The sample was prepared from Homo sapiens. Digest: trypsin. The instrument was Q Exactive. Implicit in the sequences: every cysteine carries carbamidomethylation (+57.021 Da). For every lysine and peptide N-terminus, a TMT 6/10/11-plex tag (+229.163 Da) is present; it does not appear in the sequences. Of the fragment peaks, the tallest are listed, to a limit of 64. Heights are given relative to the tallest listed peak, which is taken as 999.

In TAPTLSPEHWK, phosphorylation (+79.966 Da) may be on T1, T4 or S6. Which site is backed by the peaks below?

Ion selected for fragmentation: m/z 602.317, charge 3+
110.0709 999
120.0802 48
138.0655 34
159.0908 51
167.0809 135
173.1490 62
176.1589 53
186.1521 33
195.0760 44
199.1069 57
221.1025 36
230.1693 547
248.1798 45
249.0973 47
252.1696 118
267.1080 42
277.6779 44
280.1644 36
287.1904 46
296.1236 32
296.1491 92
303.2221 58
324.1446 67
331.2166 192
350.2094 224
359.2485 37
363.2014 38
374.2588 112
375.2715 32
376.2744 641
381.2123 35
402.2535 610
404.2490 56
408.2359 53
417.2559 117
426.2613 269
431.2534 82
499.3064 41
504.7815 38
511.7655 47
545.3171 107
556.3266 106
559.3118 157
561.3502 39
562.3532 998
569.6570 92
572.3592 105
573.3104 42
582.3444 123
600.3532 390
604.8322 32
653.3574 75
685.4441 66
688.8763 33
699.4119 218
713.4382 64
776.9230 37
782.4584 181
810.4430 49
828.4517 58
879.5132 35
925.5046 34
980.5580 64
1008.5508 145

The fragment evidence, b4 at 600.3532 and b5 at 713.4382, agrees with S6 but not with T4. For b1 at 331.2166, b2 at 402.2535 and b4 at 600.3532, S6 gives a match and placement on T1 gives none. Site = S6; peptide = TAPTLS[+79.9663]PEHWK.

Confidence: confident
Identified fragments:
mz,ion
110.0709,Imm-H
562.3532,y2
376.2744,y1
402.2535,b2
230.1693,intact tag
600.3532,b4
350.2094,y3^2
699.4119,y3
331.2166,b1
782.4584,b6-H3PO4
1008.5508,b8-H3PO4
582.3444,b4-H2O
374.2588,a2
572.3592,a4
296.1491,HW-CO internal
569.6570,precursor-H3PO4^3
653.3574,y9-H3PO4^2
324.1446,HW internal
685.4441,a5
713.4382,b5
828.4517,y4
303.2221,a1
199.1069,PT internal
159.0908,Imm-W
810.4430,y4-H2O
249.0973,EH-H2O internal
573.3104,b9-H3PO4^2
267.1080,EH internal
499.3064,b3
359.2485,y1-NH3
879.5132,b7-H3PO4
925.5046,y5
688.8763,y10-H3PO4^2
604.8322,y8-H3PO4^2